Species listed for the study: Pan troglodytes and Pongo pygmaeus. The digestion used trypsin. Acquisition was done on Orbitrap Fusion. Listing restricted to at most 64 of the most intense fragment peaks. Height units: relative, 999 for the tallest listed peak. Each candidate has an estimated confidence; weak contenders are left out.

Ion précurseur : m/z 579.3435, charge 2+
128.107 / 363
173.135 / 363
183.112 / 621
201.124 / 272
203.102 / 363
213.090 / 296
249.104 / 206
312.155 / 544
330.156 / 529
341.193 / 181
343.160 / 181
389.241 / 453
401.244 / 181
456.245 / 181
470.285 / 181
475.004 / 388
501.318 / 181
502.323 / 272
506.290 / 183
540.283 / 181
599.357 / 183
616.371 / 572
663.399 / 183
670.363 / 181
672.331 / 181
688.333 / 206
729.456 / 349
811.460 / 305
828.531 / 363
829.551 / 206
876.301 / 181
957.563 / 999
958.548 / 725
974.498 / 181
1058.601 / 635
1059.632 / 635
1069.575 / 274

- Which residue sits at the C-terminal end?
  K (lysine).

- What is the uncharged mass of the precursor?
  Computed: 1156.672 Da. Method: (m/z − 1.00728) × 2.

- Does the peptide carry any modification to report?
  No, none.

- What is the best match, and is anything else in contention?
  VTEVLNILEK (confidence 0.99)

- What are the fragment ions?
  389.241 y3, 502.323 y4, 616.371 y5, 729.456 y6, 828.531 y7, 957.563 y8, 1058.601 y9, 201.124 b2, 470.285 y8-H2O^2, 183.112 b2-H2O, 312.155 b3-H2O, 456.245 EVLN internal